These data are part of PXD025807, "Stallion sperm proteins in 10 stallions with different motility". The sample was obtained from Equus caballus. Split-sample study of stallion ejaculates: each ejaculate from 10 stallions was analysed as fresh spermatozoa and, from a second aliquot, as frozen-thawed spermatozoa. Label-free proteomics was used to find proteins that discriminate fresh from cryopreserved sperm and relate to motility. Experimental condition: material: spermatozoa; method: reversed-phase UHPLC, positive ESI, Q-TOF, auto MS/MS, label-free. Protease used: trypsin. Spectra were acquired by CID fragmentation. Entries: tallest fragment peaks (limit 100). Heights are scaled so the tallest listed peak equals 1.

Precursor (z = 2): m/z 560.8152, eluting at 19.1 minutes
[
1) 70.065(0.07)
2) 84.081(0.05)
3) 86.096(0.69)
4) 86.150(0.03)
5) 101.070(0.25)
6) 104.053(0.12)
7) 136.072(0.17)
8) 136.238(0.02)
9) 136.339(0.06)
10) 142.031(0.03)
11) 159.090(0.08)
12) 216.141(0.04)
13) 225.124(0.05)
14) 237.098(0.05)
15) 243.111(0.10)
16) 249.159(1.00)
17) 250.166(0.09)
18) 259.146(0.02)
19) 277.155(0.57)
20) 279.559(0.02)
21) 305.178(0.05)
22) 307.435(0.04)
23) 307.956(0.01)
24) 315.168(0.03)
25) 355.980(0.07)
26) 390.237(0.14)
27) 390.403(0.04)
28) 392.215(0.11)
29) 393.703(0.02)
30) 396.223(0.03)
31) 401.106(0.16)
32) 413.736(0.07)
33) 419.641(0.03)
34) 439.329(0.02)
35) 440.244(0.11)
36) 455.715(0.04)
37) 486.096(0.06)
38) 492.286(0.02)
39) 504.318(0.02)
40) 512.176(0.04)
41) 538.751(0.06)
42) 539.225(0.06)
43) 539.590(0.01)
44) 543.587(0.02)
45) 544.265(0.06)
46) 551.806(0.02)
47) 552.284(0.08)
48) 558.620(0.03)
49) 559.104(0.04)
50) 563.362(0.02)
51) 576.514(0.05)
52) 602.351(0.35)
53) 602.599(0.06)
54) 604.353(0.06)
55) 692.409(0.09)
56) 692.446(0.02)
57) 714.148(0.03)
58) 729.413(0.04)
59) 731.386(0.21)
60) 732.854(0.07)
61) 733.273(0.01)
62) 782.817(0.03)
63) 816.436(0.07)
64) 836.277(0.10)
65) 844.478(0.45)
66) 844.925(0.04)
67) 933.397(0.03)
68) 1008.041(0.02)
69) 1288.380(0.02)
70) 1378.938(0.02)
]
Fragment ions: immonium P at 70.065 | immonium K-NH3 at 84.081 | immonium L/I at 86.096 | a2 at 249.159 | b2-H2O at 259.146 | b2 at 277.155 | y3 at 305.178 | b3 at 390.237 | y4 at 392.215 | y8-H2O++ at 413.736 | prec-H2O++ at 551.806 | y6 at 602.351 | b6 at 729.413 | y7 at 731.386 | b7 at 816.436 | y8 at 844.478
Top hit: IYLEPLSSAK
Probability: 95%
PTMs: none
Elemental formula: C52H85N11O16
Calculated mass: 1119.6176 Da
Mass error: -1.5 ppm
Explained intensity: 58%
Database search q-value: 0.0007
From protein: Sperm microtubule inner protein 5 (SPMIP5, F7C5N0)
Species: Equus caballus
Precursor neutral mass: 1119.616 Da
Order not shown by the fragments: I1-Y2, P5-L6, S8-K10